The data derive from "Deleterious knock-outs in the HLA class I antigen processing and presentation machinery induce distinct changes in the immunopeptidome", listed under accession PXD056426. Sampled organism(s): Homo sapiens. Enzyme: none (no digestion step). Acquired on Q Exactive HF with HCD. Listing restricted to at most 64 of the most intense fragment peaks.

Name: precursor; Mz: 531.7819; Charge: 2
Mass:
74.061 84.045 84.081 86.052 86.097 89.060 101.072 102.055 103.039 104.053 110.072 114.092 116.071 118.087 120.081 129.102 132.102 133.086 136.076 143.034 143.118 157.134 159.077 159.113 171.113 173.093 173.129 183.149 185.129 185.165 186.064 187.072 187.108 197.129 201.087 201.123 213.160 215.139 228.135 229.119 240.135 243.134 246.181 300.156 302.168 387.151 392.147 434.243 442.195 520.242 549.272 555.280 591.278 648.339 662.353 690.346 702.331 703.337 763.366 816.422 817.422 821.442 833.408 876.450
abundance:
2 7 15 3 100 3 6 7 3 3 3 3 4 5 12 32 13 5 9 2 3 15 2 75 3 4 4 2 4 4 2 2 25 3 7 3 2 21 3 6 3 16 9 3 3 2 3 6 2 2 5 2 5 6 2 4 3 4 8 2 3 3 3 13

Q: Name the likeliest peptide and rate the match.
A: SVLDVDGMKV, 0.99

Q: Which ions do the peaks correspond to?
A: 84.081: imm(K-NH3), 86.097: imm(L/I), 104.053: imm(M), 118.087: y1, 159.113: a2, 185.165: int. VL-CO, 187.108: b2, 201.123: int. LD-CO, 213.160: int. VL, 229.119: int. LD, 246.181: y2, 387.151: int. DVDG, 434.243: y4, 549.272: y5, 648.339: y6, 763.366: y7, 876.450: y8

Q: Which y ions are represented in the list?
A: y1, y2, y4, y5, y6, y7 and y8.